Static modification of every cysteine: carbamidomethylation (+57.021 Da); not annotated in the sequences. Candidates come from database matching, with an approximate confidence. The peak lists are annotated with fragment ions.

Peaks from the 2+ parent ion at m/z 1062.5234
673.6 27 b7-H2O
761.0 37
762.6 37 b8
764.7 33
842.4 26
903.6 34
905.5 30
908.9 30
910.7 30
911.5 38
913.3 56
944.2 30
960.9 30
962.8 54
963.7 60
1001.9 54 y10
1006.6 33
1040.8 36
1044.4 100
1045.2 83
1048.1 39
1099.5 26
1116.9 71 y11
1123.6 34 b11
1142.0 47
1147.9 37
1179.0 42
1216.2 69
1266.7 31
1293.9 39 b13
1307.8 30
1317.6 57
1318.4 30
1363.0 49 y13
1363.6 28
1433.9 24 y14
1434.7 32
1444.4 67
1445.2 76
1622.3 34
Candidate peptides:
* ASAATW[Dioxidation]AAFVDGLQDGALATR	35%
Precursor neutral mass: 2123.032 Da

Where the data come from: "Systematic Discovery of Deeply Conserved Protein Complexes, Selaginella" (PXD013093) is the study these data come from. Organism(s): Selaginella moellendorffii. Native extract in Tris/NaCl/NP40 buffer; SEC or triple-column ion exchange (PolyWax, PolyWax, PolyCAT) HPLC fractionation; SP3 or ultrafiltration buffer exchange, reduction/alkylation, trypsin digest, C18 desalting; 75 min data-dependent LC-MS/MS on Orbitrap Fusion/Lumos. Protein digestion was performed with trypsin. The data come from Orbitrap Fusion Lumos. Fragment m/z values are accurate only to about 0.5.